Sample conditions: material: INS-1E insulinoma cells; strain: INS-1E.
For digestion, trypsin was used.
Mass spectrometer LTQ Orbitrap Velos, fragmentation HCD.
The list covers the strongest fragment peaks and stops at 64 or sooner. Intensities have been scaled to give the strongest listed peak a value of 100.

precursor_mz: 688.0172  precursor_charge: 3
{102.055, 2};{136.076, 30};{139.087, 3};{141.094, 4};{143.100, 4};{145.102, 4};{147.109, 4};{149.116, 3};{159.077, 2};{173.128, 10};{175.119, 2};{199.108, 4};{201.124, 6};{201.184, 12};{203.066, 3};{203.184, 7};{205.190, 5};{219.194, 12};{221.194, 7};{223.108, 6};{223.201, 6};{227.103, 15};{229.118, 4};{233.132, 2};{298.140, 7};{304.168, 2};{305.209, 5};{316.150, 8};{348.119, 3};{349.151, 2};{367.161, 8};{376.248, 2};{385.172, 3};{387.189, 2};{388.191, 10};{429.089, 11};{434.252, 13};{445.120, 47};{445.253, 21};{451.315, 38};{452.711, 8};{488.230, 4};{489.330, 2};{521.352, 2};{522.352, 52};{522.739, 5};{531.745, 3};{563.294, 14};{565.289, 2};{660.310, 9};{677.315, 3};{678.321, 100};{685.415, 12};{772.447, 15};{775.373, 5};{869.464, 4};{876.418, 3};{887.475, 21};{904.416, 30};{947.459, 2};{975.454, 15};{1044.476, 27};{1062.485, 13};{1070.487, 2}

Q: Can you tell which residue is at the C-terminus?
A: Lysine, i.e. K.

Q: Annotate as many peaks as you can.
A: 451.32 = y1; 522.35 = y2; 685.42 = y3; 772.45 = y4; 887.48 = y5; 434.25 = b1; 563.29 = b2; 678.32 = b3; 775.37 = b4; 904.42 = b5; 975.45 = b6; 1062.49 = b7; 869.46 = y5-H2O; 660.31 = b3-H2O; 1044.48 = b7-H2O; 876.42 = a5; 947.46 = a6; 159.08 = int. AS; 173.13 = int. SI-CO; 199.11 = int. PE-CO; 201.12 = int. SI; 203.07 = int. DS; 227.10 = int. PE; 229.12 = int. ID; 298.14 = int. PEA; 316.15 = int. SID; 385.17 = int. PEAS; 387.19 = int. ASID; 102.06 = E immonium; 136.08 = Y immonium; 305.21 = intact tag

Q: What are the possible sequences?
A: [+304.2054]-EEDPEASIDSYAK[+304.2054]
Posterior probability: 0.99